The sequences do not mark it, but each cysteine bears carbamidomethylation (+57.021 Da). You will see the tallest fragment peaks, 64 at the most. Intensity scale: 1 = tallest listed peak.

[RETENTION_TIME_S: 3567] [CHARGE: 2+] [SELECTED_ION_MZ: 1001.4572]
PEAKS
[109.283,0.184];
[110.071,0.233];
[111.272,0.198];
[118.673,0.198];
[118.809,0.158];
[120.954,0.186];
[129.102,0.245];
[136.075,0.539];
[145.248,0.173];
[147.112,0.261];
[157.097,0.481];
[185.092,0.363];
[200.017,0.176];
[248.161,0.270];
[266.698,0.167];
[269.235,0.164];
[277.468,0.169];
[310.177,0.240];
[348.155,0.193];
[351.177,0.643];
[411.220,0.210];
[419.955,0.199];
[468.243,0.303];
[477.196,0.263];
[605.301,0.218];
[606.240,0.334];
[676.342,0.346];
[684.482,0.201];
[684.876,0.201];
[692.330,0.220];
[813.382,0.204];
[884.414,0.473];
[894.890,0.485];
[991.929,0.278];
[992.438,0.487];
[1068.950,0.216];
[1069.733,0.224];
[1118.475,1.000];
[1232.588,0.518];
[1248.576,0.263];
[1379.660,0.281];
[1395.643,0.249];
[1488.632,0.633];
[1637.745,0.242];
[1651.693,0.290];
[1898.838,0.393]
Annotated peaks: y(1)+ = 147.112 | y(2)+ = 310.177 | y(9)+ = 1118.475 | y(13)+ = 1488.632 | y(14)+ = 1651.693 | y(15)++ = 894.890 | b(3)+ = 351.177 | b(7)+ = 813.382 | b(8)+ = 884.414 | y(1)-H2O+ = 129.102 | parent-H2O++ = 992.438 | internal-ELAP = 411.220 | imm H = 110.071 | imm Y = 136.075
Suggested sequence: VNHYGELAPECASTYYK
Chance of being right: 90%
Also possible: -
Modifications: only the fixed ones
Chemical formula: C89H128N22O29S
Theoretical neutral mass: 2000.8938 Da
Error: +3.0 ppm
Intensity explained: 43%
Bonds covered: 7 of 16
From protein: Tetratricopeptide SHNi-TPR domain-containing protein (AXG93_1520s1310, A0A176VHB6)
Location: 64-80
Protein's organism: Marchantia polymorpha
Neutral mass: 2000.900 Da
Residues the ladder does not order: V1-N2, G5-L7, P9-Y15

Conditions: Species of origin: Marchantia polymorpha. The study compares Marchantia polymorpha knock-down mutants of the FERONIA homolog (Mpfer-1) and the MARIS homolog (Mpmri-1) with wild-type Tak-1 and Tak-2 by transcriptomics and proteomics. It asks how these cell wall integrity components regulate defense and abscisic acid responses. Sample conditions: run type: fraction series; material: thallus with rhizoids; pooled conditions: Tak-1, Tak-2, Mpfer-1, Mpmri-1; extract: strong cation exchange fractionation; fraction: SCX fraction 8. Digestion was done with trypsin. Instrument and fragmentation method: Q Exactive Plus, HCD.